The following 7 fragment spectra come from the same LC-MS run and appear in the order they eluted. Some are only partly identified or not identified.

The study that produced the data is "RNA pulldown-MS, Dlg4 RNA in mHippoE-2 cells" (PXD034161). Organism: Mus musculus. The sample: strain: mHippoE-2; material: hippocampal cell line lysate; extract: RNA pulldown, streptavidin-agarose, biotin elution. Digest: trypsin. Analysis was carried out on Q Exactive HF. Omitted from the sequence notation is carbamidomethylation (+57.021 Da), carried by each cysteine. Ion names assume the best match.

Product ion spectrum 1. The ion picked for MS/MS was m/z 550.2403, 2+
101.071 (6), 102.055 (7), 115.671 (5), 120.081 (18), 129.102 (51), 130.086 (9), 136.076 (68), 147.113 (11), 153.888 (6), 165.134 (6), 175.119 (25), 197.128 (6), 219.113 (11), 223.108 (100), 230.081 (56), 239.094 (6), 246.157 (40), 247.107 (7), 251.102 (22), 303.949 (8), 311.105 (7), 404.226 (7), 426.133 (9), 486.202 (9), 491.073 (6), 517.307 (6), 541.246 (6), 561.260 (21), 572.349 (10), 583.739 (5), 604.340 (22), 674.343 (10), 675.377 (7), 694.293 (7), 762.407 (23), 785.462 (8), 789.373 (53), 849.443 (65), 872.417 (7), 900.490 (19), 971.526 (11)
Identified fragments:
175.119: y1 +R
246.157: y2 +A
561.260: y5 +AEN[Deamidated]
674.343: y6 +L
789.373: y7 +D
311.105: b2 +YM[Oxidation]
426.133: b3 +D
247.107: b2-CH4SO
102.055: E immonium
136.076: Y immonium
Peptide candidates:
- YM[Oxidation]DLAEN[Deamidated]AR 99%
Mods: oxidation on M2 and deamidation on N7 | Calculated mass: 1098.4652 Da | Precursor mass error: +0.8 ppm | Cleavages seen: 5 of 8 | Observed mass: 1098.466 Da | Order not fixed by the main ion series: Y1-M2, A5-N7

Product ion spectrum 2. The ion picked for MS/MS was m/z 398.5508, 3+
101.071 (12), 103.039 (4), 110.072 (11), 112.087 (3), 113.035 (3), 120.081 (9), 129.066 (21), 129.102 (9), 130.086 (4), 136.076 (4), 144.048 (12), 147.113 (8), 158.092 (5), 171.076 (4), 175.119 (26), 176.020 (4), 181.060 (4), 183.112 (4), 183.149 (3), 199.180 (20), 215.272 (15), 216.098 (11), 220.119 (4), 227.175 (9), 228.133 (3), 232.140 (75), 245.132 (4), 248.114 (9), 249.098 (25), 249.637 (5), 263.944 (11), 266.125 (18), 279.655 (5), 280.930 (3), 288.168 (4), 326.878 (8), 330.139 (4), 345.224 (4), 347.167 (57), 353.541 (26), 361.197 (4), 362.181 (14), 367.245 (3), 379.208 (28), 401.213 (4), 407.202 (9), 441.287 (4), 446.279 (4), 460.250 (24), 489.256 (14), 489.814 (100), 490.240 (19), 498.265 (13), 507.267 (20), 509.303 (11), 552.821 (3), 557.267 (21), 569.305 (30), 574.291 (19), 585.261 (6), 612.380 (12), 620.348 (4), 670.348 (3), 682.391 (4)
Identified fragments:
175.119: y1 +R
232.140: y2 +G
347.167: y3 +N[Deamidated]
460.250: y4 +L
574.291: y5 +N
266.125: b2 +QH
379.208: b3 +I
507.267: b4 +Q
620.348: b5 +I
158.092: y1-NH3
330.139: y3-NH3
557.267: y5-NH3
670.348: y6-NH3
248.114: b2-H2O
249.098: b2-NH3
361.197: b3-H2O
362.181: b3-NH3
489.256: b4-H2O
490.240: b4-NH3
245.132: b4-H2O++
101.071: a1
228.133: int(IN)
110.072: H immonium
112.087: R-NH3 immonium
Peptide candidates:
- QHIQINLN[Deamidated]GR 99%
Mods: deamidation on N8 | Calculated mass: 1192.6313 Da | Precursor mass error: -0.6 ppm | Cleavages seen: 8 of 9 | Observed mass: 1192.631 Da | Order not fixed by the main ion series: Q1-H2

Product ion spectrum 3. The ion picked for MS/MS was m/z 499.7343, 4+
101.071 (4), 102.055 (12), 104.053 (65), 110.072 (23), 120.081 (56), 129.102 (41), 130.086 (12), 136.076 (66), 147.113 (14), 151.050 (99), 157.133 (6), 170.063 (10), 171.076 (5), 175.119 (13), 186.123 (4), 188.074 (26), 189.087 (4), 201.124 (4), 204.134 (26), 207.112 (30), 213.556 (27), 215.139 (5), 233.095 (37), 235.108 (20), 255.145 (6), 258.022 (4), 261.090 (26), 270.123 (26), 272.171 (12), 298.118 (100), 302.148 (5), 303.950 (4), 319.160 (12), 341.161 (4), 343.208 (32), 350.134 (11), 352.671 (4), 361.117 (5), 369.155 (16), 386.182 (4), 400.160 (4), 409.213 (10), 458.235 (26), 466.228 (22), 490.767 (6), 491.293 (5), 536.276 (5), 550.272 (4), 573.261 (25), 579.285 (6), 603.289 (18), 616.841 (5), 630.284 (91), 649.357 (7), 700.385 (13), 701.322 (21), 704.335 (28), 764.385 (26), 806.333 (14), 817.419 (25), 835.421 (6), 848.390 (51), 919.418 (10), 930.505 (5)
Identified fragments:
147.113: y1 +K
204.134: y2 +G
319.160: y3 +N[Deamidated]
466.228: y4 +F
603.289: y5 +H
302.148: y5++
704.335: y6 +T
352.671: y6++
817.419: y7 +I
409.213: y7++
930.505: y8 +I
550.272: y14+++
579.285: y15+++ +S
261.090: b2 +ME
129.102: y1-H2O
130.086: y1-NH3
186.123: y2-H2O
233.095: a2
361.117: int(CEA)
386.182: int(THF)
400.160: int(HFN[Deamidated])
102.055: E immonium
104.053: M immonium
110.072: H immonium
120.081: F immonium
Peptide candidates:
- MESTEKCEAIITHFN[Deamidated]GK 99%
Mods: deamidation on N15 | Calculated mass: 1994.9078 Da | Precursor mass error: +0.2 ppm | Cleavages seen: 10 of 16 | Observed mass: 1994.908 Da | Order not fixed by the main ion series: M1-E2, T4-A9

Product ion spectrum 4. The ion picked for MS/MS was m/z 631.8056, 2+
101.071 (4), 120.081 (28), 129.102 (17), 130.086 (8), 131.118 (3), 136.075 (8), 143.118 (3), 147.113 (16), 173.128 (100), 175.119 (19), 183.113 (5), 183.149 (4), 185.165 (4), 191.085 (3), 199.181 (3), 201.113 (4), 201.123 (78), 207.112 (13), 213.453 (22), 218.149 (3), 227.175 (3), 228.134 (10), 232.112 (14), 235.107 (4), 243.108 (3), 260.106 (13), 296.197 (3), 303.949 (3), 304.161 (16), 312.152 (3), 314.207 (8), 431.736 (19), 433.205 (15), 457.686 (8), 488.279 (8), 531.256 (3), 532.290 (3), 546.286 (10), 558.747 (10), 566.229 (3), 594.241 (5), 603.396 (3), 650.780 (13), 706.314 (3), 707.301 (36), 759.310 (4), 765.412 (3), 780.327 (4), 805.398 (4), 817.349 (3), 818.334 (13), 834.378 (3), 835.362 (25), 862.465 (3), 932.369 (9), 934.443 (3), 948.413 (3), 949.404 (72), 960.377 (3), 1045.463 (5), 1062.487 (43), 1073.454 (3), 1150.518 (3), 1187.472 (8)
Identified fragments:
175.119: y1 +R
304.161: y2 +E
433.205: y3 +E
546.286: y4 +I
706.314: y5 +C
835.362: y6 +Q[Deamidated]
949.404: y7 +N
1062.487: y8 +L
201.123: b2 +SL
314.207: b3 +L
817.349: y6-H2O
818.334: y6-NH3
932.369: y7-NH3
1045.463: y8-NH3
183.113: b2-H2O
296.197: b3-H2O
173.128: a2
199.181: int(LL-CO)
227.175: int(LL)
228.134: int(LN)
Peptide candidates:
- SLLNQ[Deamidated]CIEER 90%
Mods: deamidation on Q5 | Calculated mass: 1261.5973 Da | Precursor mass error: -0.5 ppm | Cleavages seen: 8 of 9 | Observed mass: 1261.597 Da | Order not fixed by the main ion series: S1-L2

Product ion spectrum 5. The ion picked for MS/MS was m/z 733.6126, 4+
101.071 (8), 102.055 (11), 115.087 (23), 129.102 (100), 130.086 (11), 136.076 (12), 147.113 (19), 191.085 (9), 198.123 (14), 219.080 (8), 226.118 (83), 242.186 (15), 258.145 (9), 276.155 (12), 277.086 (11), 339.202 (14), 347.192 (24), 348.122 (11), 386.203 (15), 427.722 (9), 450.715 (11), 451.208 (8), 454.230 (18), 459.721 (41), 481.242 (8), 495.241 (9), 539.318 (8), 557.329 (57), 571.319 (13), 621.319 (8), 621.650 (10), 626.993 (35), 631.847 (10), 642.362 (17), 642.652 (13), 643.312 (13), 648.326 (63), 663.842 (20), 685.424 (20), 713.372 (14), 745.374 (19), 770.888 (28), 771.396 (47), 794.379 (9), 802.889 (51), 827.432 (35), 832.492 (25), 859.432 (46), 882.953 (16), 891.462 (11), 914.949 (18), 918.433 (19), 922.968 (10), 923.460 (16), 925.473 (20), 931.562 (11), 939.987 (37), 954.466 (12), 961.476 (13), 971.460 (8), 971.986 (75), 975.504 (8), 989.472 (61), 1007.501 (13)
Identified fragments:
147.113: y1 +K
276.155: y2 +E
347.192: y3 +A
557.329: y5 +PI
685.424: y6 +K
832.492: y7 +F
931.562: y8 +V
663.842: y11++ +TMM[Dioxidation]
745.374: y12++ +Y
802.889: y13++ +D
859.432: y14++ +I
923.460: y15++ +Q
971.986: y16++ +P
648.326: y16+++
1007.501: y17++ +A
242.186: b2 +LK
571.319: b6
642.362: b7 +A
771.396: b8 +E
386.203: b8++
918.433: b9 +M[Oxidation]
459.721: b9++
989.472: b10 +A
495.241: b10++
129.102: y1-H2O
130.086: y1-NH3
258.145: y2-H2O
539.318: y5-H2O
914.949: y15-NH3++
339.202: b4-NH3
450.715: b9-H2O++
451.208: b9-NH3++
925.473: b10-CH4SO
971.460: b10-H2O
794.379: b15-H2O++
961.476: a10
191.085: int(M[Oxidation]A-CO)
198.123: int(PQ-CO)
219.080: int(M[Oxidation]A)
226.118: int(PQ)
277.086: int(EM[Oxidation])
348.122: int(AEM[Oxidation])
454.230: int(PQID)
101.071: Q immonium
102.055: E immonium
136.076: Y immonium
Peptide candidates:
- LKGGTNAEM[Oxidation]APQIDYTMM[Dioxidation]VFKPIAEK 45%
- LKGGTNAEM[Oxidation]APQIDYTM[Dioxidation]MVFKPIAEK 45%
Observed mass: 2930.421 Da

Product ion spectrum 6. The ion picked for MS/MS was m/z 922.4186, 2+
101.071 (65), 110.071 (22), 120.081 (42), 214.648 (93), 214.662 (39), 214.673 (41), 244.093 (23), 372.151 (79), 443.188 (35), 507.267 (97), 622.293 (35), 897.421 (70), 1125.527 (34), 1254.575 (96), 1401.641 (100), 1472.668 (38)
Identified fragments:
507.267: y4
622.293: y5 +N[Deamidated]
897.421: y7 +FQ
1125.527: y9 +EV
1254.575: y10 +E
1401.641: y11 +F
1472.668: y12 +A
244.093: b2 +NE
372.151: b3 +Q
443.188: b4 +A
101.071: Q immonium
120.081: F immonium
Peptide candidates:
- NEQAFEEVFQN[Deamidated]ANFR 98%
Mods: deamidation on N11 | Calculated mass: 1842.8173 Da | Precursor mass error: +2.9 ppm | Cleavages seen: 8 of 14 | Observed mass: 1842.823 Da | Order not fixed by the main ion series: N1-E2, E7-V8, F9-Q10, A12-R15

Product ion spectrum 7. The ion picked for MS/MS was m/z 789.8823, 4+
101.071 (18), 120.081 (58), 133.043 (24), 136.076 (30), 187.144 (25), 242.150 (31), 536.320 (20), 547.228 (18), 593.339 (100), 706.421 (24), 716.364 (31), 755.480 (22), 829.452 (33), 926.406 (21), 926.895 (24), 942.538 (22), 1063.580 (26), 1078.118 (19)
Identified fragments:
536.320: y4
593.339: y5 +G
706.421: y6 +L
1063.580: y9 +EDL
926.406: b17++
242.150: int(IQ)
101.071: Q immonium
120.081: F immonium
133.043: C(cam) immonium
Peptide candidates:
- TPSQEGLPLEHMAGDQCIQEDLLGLTFR selected as M+1 50%
Observed mass: 3155.500 Da (M+1 peak)